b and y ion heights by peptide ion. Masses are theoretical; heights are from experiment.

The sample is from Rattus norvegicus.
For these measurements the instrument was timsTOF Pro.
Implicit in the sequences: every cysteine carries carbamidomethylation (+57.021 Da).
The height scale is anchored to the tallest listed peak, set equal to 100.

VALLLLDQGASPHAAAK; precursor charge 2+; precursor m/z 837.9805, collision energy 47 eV
284.1969 57 b3
289.1870 29 y3
360.2242 68 y4
397.2809 74 b4
497.2831 52 y5
510.3650 100 b5
594.3358 48 y6
623.4490 69 b6
681.3679 28 y7
738.4760 29 b7
752.4050 41 y8
809.4265 65 y9
937.4850 48 y10
1052.5120 39 y11
1165.5961 32 y12
1278.6801 50 y13
1391.7642 16 y14

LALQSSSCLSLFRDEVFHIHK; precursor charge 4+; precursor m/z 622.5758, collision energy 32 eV
298.2125 50 b3
534.3147 48 y4
664.3489 59 y10++
681.3831 35 y5
687.3672 15 b7
764.4070 46 y12++
780.4515 63 y6
820.9490 64 y13++
900.9644 53 y14++
944.4803 100 y15++
1031.5123 60 y17++
1095.5416 28 y18++

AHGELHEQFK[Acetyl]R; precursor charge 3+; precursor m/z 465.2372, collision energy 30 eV
209.1033 14 b2
266.1248 12 b3
310.6794 6 y4++
323.1588 6 b6++
345.2245 10 y2
375.2007 6 y5++
387.6801 17 b7++
395.1674 22 b4
443.7301 50 y6++
451.7094 7 b8++
492.2929 40 y3
500.2722 15 y7++
508.2514 27 b5
525.2436 7 b9++
564.7935 16 y8++
593.3042 65 y9++
620.3515 83 y4
645.3104 9 b6
661.8336 6 y10++
749.3940 100 y5
774.3529 7 b7
886.4530 27 y6
902.4115 3 b8
999.5370 8 y7
1049.4800 2 b9
1128.5796 4 y8
1185.6011 3 y9

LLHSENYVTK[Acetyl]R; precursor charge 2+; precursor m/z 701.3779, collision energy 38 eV
345.2245 94 y2
364.2343 100 b3
446.2722 84 y3
545.3406 80 y4
580.3090 45 b5
694.3519 98 b6
708.4039 62 y5
822.4468 24 y6
857.4152 38 b7
951.4894 65 y7
1038.5215 81 y8
1175.5803 52 y9

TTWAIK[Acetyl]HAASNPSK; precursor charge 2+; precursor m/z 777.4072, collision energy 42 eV
234.1448 60 y2
331.1976 86 y3
389.1819 52 b3
445.2405 38 y4
460.2191 100 b4
532.2725 33 y5
573.3031 42 b5
603.3097 61 y6
674.3468 59 y7
743.4086 30 b6
811.4057 39 y8
880.4676 25 b7
951.5047 32 b8
981.5112 64 y9
1022.5418 61 b9
1094.5953 41 y10
1109.5739 26 b10
1165.6324 34 y11
1223.6167 56 b11
1351.7117 56 y12
1407.7015 6 b13

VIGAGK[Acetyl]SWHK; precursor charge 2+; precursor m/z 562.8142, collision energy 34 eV
213.1598 6 b2
270.1812 7 b3
284.1717 10 y2
341.2183 5 b4
470.2510 2 y3
557.2831 20 y4
568.3453 10 b6
655.3774 9 b7
727.3886 9 y5
784.4100 35 y6
841.4567 4 b8
855.4471 15 y7
912.4686 100 y8
978.5156 5 b9
1025.5527 9 y9

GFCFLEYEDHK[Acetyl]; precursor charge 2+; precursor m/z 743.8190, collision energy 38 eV
205.0972 19 b2
326.1823 22 y2
365.1278 35 b3
441.2092 21 y3
512.1962 38 b4
570.2518 33 y4
625.2803 24 b5
733.3151 100 y5
754.3229 7 b6
862.3577 76 y6
975.4418 64 y7
1122.5103 25 y8
1282.5409 13 y9

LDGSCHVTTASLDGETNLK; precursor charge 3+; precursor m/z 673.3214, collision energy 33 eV
565.2508 90 b11++
661.3515 39 y6
674.8514 82 y13++
776.3785 89 y7
823.3961 70 y15++
870.3774 45 b8
889.4625 57 y8
895.4229 100 y17++
976.4946 73 y9
1042.4623 46 b10
1129.4943 63 b11

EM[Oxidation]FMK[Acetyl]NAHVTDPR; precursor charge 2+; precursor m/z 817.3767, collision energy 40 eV
272.1717 100 y2
277.0853 35 b2
387.1987 33 y3
424.1537 27 b3
488.2463 36 y4
555.1942 11 b4
587.3148 33 y5
724.3737 29 y6
725.2997 12 b5
795.4108 5 y7
839.3427 12 b6
909.4537 24 y8
910.3798 15 b7
1047.4386 11 b8
1079.5592 33 y9
1146.5071 14 b9
1210.5997 17 y10
1357.6681 25 y11
1362.5817 25 b11